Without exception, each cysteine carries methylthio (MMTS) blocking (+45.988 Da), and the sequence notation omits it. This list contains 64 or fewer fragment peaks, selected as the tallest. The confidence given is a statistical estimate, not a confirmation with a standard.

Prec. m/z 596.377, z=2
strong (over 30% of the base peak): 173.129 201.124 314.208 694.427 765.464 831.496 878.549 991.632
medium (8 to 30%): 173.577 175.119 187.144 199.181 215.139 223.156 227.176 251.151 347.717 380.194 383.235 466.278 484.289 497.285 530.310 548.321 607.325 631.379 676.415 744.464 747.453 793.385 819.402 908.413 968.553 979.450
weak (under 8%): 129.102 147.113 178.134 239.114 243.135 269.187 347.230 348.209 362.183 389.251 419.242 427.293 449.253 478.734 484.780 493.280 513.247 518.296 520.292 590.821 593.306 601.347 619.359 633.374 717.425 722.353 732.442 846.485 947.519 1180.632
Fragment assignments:
y(1)-H2O: 129.10
y(1): 147.11
a(2): 173.13
internal-IL-CO: 199.18
b(2): 201.12
internal-IH-CO: 223.16
internal-IL: 227.18
internal-HT: 239.11
internal-IH: 251.15
b(3): 314.21
y(3): 347.23
y(6)++: 347.72
y(7)++: 383.24
internal-APIH: 419.24
b(4): 427.29
internal-PIHT: 449.25
y(4)-H2O: 466.28
y(4): 484.29
internal-PIHTV: 548.32
y(6)-H2O: 676.42
y(6): 694.43
y(7)-H2O: 747.45
y(7): 765.46
y(8): 878.55
y(9): 991.63
Hits:
1) SILIAPIHTVK	99%
Molecular formula: C56H98N14O14 | Intensity explained: 66% | Backbone bonds with an ion: 7 of 10 | Neutral mass: 1190.739 Da | Specificity: one end was not made by the enzyme

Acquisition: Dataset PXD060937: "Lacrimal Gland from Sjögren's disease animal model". The sample was sourced from Mus musculus. Sample conditions: material: lacrimal gland; strain: NOR/LtJ (NOD-derived); health: Sjögren's disease model (dry eye); time: 38 weeks of age; extract: urea lysate, S-Trap tryptic digest. The peptides come from proteins digested with trypsin. Spectra were acquired by HCD fragmentation; the instrument was Orbitrap Fusion ETD.